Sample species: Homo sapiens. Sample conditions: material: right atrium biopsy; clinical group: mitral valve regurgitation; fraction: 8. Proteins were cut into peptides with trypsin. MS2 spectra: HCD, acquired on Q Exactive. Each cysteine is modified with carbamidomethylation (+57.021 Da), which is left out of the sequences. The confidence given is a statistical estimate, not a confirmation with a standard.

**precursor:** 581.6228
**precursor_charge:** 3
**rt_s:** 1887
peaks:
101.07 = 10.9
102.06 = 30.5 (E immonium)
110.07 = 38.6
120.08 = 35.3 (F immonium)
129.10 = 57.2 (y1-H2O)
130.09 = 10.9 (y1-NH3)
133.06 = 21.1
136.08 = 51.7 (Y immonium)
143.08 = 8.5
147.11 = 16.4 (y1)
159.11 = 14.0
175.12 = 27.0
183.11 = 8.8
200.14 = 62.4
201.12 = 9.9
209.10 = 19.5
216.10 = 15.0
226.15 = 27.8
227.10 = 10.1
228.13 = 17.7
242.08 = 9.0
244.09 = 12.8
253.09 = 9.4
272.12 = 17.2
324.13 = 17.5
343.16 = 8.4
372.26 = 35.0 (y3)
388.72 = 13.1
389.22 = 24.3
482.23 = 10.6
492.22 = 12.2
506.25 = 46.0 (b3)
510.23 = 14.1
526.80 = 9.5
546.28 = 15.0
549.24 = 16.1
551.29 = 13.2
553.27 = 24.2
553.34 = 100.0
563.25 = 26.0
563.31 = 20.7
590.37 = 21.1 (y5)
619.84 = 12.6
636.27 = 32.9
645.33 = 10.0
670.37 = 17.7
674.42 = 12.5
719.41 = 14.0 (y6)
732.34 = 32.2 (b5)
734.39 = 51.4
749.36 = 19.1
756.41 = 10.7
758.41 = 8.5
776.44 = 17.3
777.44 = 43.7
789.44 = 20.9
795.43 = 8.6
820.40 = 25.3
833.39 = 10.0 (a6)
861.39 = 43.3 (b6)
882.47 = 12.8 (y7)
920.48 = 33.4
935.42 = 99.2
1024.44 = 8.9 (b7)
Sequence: RWYPEEYEFAPKK, confident, 99%
Modifications: none
Theoretical neutral mass: 1741.8464 Da
Error: +0.1 ppm
Share of listed intensity explained: 28%
Protein match: Oligoribonuclease, mitochondrial (REXO2, Q9Y3B8)
Measured neutral mass: 1741.847 Da